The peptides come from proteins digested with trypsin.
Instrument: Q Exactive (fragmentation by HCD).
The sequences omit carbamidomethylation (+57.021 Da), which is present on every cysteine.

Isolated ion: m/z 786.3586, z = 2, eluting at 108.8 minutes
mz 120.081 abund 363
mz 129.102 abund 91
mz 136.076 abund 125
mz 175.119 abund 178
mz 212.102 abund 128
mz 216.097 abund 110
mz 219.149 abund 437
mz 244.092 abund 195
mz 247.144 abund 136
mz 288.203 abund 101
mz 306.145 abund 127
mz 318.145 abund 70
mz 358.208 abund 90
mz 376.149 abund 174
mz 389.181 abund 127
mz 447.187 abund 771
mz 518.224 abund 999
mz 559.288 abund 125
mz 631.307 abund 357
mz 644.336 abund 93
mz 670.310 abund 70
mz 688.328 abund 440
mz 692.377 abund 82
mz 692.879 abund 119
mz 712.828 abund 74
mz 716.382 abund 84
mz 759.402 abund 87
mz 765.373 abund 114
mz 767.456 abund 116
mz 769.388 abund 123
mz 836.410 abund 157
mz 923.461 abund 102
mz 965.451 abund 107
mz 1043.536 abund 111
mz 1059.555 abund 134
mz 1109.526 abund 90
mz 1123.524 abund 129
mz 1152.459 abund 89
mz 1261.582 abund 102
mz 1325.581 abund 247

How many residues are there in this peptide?
A total of 14 residues.

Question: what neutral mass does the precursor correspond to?
Applying (m/z − 1.00728) × 2 yields 1570.703 Da.

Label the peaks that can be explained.
175.119 is y1 | 288.203 is y2 | 765.373 is y6 | 836.410 is y7 | 965.451 is y8 | 1123.524 is y10 | 1325.581 is y12 | 712.828 is y13 2+ | 247.144 is b2 | 1261.582 is y12-CH4SO | 219.149 is a2 | 318.145 is int M[+15.9949]AV | 120.081 is Imm-F

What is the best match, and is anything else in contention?
1) FVN[+0.9840]SGTEACM[+15.9949]AVLR (high, 98%)

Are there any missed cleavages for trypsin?
Zero missed sites.

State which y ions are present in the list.
y1, y2, y6, y7, y8, y10, y12 and y13.